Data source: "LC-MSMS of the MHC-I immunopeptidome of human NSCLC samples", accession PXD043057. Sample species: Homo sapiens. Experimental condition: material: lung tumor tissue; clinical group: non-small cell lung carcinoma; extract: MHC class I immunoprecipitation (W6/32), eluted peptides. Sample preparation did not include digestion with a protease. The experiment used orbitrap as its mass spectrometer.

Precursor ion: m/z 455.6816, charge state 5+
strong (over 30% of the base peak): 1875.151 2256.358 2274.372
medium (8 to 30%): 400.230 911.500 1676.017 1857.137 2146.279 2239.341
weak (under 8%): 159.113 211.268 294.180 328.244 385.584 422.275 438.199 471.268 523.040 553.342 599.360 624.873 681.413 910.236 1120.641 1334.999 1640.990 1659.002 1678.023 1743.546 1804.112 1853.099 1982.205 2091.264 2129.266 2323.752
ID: RKDAKSVKIKKNKDNVKFK
Est. probability: 90%
Molecular formula: C101H180N32O27 | Mass error: +0.9 ppm | Intensity explained: 70% | Source protein: Large ribosomal subunit protein eL38 (RPL38, P63173) | Position in protein: 17-35 | Measured neutral mass: 2273.372 Da | Order not shown by the fragments: R1-D3, S6-K8, K11-V16, F18-K19
Explained peaks: 294.18 y_2; 422.28 y_3; 1120.64 y_9; 624.87 y_10²⁺; 681.41 y_11²⁺; 1676.02 y_14; 1804.11 y_15; 1875.15 y_16; 400.23 b_3; 471.27 b_4; 599.36 b_5; 385.58 b_10³⁺; 1853.10 b_16; 1659.00 y_14-NH3; 1857.14 y_16-H2O; 2274.37 p